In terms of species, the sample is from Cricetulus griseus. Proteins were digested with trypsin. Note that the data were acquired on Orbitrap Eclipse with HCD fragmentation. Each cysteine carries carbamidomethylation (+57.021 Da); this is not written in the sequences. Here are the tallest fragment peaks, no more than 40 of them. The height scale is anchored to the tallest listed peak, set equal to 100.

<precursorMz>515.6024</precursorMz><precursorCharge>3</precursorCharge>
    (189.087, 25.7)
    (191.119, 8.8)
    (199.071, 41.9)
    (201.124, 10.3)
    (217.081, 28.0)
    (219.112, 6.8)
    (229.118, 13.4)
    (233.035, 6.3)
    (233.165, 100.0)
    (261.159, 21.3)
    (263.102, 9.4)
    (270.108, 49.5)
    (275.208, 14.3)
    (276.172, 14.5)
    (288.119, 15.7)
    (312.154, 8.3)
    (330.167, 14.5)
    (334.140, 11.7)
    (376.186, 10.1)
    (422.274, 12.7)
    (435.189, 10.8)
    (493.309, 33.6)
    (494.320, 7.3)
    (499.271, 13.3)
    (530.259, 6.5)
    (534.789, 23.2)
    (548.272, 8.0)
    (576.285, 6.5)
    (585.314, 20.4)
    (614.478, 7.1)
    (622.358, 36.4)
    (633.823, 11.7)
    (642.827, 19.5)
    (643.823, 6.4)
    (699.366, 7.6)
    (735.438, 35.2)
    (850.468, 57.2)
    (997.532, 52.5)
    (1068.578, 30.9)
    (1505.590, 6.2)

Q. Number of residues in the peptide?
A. 13 residues.

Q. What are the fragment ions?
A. a2 at 233.165, y7 at 850.468, y8 at 997.532, internal-DTA-H2O at 270.108, internal-DT-H2O at 199.071, y5 at 622.358, y6 at 735.438, y4 at 493.309, y9 at 1068.578, internal-DT at 217.081, internal-DT-CO at 189.087, y9++ at 534.789, b2 at 261.159, y10++ at 585.314, y11++ at 642.827, internal-DTA at 288.119, internal-FK at 276.172, internal-LDT at 330.167, y2 at 275.208, internal-LD at 229.118, y8++ at 499.271, y3 at 422.274, y11-H2O++ at 633.823, internal-AFD at 334.140, internal-DTAF at 435.189, internal-LD-CO at 201.124, b3 at 376.186, internal-FD at 263.102, internal-AF-CO at 191.119, internal-LDT-H2O at 312.154, b5 at 548.272, y12++ at 699.366, internal-AF at 219.112, b5-H2O at 530.259

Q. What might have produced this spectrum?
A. FLDTAFDLEAFKK (confidence 99%)

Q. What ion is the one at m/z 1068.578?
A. m/z 1068.578 is identified as y9, representing the last 9 residues (AFDLEAFKK), charge 1+.

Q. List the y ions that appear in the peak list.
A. y2, y3, y4, y5, y6, y7, y8, y9, y10, y11 and y12.